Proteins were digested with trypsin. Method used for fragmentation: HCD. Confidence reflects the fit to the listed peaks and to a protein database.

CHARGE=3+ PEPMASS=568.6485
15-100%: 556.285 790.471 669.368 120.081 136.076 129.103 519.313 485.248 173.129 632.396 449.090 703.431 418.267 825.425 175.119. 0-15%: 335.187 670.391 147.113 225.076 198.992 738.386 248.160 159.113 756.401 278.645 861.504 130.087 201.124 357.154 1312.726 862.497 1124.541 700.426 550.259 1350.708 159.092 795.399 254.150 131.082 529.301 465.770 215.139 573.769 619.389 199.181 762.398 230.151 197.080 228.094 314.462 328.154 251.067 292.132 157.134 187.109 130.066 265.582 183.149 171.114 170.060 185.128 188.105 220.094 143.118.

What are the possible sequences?
1. RDAAAALSSASALTGLTK	secure

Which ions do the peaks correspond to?
m/z 556.285: b6
m/z 790.471: y8
m/z 669.368: b7
m/z 129.103: y1-H2O
m/z 519.313: y5
m/z 485.248: b5
m/z 632.396: y6
m/z 703.431: y7
m/z 418.267: y4
m/z 825.425: b9-H2O
m/z 335.187: b7 2+
m/z 147.113: y1
m/z 738.386: b8-H2O
m/z 248.160: y2
m/z 756.401: b8
m/z 278.645: b6 2+
m/z 861.504: y9
m/z 130.087: y1-NH3
m/z 201.124: y4-NH3 2+
m/z 465.770: y10-H2O 2+
m/z 215.139: int. LT
m/z 230.151: y2-H2O
m/z 157.134: int. AL-CO
m/z 171.114: int. GL
m/z 185.128: int. AL
m/z 143.118: int. GL-CO

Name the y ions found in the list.
y1, y2, y4, y5, y6, y7, y8 and y9.

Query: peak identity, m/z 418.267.
The signal at m/z 418.267 corresponds to y4, namely the last 4 residues (GLTK), charge 1+.

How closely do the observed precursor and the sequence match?
Against the calculated m/z of 568.6477, the error is +1.4 ppm.

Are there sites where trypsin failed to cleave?
Cleavage did not occur after R1; the total is 1.